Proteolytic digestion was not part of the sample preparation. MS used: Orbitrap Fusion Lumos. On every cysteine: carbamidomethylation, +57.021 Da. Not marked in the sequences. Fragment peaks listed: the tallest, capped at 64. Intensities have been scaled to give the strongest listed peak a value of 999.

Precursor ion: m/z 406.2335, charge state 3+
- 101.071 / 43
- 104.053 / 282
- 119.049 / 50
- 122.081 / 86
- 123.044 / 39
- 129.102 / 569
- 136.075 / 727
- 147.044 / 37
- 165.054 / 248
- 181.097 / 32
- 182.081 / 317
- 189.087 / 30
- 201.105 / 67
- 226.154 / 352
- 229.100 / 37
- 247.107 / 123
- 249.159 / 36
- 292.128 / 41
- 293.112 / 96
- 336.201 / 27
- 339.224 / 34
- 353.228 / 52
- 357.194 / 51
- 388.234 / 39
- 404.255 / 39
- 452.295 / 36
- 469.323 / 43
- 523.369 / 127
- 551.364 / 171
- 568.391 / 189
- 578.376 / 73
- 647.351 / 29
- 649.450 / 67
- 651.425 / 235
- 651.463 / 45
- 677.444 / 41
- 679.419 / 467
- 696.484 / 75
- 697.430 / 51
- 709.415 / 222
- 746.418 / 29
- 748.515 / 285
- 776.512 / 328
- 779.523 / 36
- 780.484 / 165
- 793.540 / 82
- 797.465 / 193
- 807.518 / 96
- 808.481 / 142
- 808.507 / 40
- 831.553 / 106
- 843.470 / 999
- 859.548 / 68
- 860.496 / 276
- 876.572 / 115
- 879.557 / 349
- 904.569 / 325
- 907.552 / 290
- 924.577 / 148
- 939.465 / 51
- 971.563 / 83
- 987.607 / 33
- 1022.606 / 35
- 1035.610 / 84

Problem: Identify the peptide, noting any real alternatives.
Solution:
  MPKPVRVVQY (0.99)

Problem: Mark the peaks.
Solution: 101.071 [Q immonium], 104.053 [M immonium], 136.075 [Y immonium], 182.081 [y1], 201.105 [a2], 229.100 [b2], 292.128 [y2-H2O], 293.112 [y2-NH3], 353.228 [internal-PVR], 357.194 [b3], 452.295 [internal-PVRV], 551.364 [internal-PVRVV], 578.376 [internal-PKPVR], 647.351 [y5-NH3], 677.444 [internal-PKPVRV], 679.419 [internal-PVRVVQ], 709.415 [b6], 746.418 [y6-NH3], 780.484 [a7], 808.481 [b7], 843.470 [y7-NH3], 860.496 [y7], 879.557 [a8], 907.552 [b8], 971.563 [y8-NH3], 1035.610 [b9]

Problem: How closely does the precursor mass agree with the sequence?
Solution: Calculation gives m/z 406.2339, hence an error of -0.9 ppm.

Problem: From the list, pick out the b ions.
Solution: b2, b3, b6, b7, b8 and b9.

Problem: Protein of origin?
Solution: Actin-related protein 10 (ACTR10, Q9NZ32, Homo sapiens), residues 48 to 57.

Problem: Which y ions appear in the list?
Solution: y1 and y7.